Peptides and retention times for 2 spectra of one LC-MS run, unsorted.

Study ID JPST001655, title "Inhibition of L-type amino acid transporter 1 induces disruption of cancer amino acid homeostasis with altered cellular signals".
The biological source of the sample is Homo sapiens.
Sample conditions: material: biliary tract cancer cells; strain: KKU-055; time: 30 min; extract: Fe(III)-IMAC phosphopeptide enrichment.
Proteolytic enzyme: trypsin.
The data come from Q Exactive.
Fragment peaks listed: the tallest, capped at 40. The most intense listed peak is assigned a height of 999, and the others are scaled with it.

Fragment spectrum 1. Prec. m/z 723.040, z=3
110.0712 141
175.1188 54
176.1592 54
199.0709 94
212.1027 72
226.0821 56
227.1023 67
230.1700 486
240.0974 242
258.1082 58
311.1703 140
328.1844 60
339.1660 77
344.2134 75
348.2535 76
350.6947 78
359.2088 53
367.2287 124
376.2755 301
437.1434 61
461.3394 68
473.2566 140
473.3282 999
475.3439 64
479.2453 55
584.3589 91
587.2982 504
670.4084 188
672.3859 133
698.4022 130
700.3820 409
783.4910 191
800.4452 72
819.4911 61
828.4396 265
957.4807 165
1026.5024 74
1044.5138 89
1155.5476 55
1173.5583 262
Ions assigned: cleaved tag = 230.1700, QE-18 internal = 240.0974, QE internal = 258.1082, b1 = 344.2134, y1 = 376.2755, b2 = 473.2566, y2 = 473.3282, y3-17 = 584.3589, b3 = 587.2982, y4-98 = 670.4084, a4 = 672.3859, b4 = 700.3820, y5-98 = 783.4910, a5 = 800.4452, b5 = 828.4396, b6 = 957.4807, b7-18 = 1026.5024, b7 = 1044.5138, b8-18 = 1155.5476, b8 = 1173.5583
Candidate: [TMT6plex]-NENLQESEILS[Phospho]QPK[TMT6plex]
Certainty: firm
Elution time: 65.5 minutes

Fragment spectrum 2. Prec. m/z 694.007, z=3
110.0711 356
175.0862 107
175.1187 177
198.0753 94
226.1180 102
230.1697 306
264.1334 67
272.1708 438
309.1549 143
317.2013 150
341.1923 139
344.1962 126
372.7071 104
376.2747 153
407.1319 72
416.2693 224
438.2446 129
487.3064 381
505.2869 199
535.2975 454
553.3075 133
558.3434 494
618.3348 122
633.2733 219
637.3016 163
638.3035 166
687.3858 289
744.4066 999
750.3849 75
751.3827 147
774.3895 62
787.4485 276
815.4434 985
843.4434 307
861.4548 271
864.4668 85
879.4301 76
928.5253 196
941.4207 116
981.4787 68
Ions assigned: y1 = 175.1187, PQ internal = 226.1180, cleaved tag = 230.1697, y2 = 272.1708, b1 = 317.2013, y3-98 = 341.1923, PQT[Phospho] internal = 407.1319, b2 = 416.2693, y4-98 = 438.2446, b3 = 487.3064, y5-98 = 535.2975, b4 = 558.3434, y5 = 633.2733, b5 = 687.3858, b6 = 744.4066, a7 = 787.4485, b7 = 815.4434, b8 = 928.5253, y8-98 = 941.4207
Candidate: [TMT6plex]-SVAAEGALLPQT[Phospho]PPS[Phospho]PR
Certainty: firm
Elution time: 69.6 minutes